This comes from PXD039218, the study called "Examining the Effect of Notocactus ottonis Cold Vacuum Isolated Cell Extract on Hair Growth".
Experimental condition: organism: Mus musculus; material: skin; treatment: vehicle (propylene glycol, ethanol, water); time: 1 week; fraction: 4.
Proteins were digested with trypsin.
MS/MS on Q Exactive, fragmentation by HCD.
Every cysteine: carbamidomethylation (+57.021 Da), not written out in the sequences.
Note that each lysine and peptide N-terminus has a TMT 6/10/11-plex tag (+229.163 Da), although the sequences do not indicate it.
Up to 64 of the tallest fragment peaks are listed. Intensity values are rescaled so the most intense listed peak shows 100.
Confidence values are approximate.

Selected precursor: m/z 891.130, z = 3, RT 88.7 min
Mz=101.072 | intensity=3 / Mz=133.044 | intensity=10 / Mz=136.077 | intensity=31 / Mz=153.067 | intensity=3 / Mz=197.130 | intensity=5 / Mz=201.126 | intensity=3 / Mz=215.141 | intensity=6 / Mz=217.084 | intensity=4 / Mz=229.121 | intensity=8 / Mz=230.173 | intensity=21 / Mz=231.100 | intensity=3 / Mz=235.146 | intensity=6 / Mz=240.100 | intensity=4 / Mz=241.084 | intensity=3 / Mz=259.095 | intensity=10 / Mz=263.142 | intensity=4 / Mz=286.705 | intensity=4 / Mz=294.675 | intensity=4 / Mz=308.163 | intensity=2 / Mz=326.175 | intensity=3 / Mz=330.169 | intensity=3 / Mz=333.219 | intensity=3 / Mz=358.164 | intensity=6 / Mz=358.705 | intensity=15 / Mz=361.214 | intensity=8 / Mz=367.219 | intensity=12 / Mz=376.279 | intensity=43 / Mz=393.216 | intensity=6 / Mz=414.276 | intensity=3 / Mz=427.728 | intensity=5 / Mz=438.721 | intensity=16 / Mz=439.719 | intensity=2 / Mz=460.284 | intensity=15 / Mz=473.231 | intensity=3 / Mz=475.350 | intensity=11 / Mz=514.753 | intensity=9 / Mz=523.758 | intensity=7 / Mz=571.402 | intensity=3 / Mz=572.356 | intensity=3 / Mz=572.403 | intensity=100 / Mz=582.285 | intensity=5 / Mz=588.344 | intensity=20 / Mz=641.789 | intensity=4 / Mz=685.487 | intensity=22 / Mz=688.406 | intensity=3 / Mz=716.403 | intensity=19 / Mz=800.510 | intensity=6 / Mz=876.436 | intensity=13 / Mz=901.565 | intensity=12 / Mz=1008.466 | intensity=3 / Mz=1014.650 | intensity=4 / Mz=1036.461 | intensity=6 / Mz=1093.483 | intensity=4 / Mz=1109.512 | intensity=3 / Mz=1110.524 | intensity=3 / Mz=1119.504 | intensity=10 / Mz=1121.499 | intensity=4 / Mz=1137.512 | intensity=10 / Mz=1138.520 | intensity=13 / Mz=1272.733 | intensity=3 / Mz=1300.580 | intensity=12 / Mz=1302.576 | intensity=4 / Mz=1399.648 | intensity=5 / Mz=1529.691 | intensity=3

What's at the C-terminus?
Lysine, i.e. K.

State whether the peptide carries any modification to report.
None.

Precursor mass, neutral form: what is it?
2670.368 Da [(m/z − 1.00728) × 3].

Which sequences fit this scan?
MVQQCCTYVEEITDLPVK, high

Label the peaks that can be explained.
Imm-Q 101.072
Imm-C(cam) 133.044
Imm-Y 136.077
int(PV) 197.130
int(VE-CO) 201.126
int(IT) 215.141
int(TD) 217.084
int(VE) 229.121
cleaved tag 230.173
int(EE-CO) 231.100
int(YV-CO) 235.146
int(EE-H2O) 241.084
int(EE) 259.095
int(YV) 263.142
y3++ 286.705
int(DLP) 326.175
int(ITD) 330.169
a1+ 333.219
int(VEE) 358.164
b1+ 361.214
y1+ 376.279
b2+ 460.284
int(EEIT) 473.231
y2+ 475.350
y8++ 572.356
y3+ 572.403
b3+ 588.344
y4+ 685.487
a4+ 688.406
b4+ 716.403
y5+ 800.510
b5+ 876.436
y6+ 901.565
a6+ 1008.466
y7+ 1014.650
b6+ 1036.461
b7-H2O+ 1119.504
b7+ 1137.512
b7+ M+1 1138.520
y9+ 1272.733
b8+ 1300.580
b9+ 1399.648

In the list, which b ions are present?
b1, b2, b3, b4, b5, b6, b7, b8 and b9.

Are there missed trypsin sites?
None present.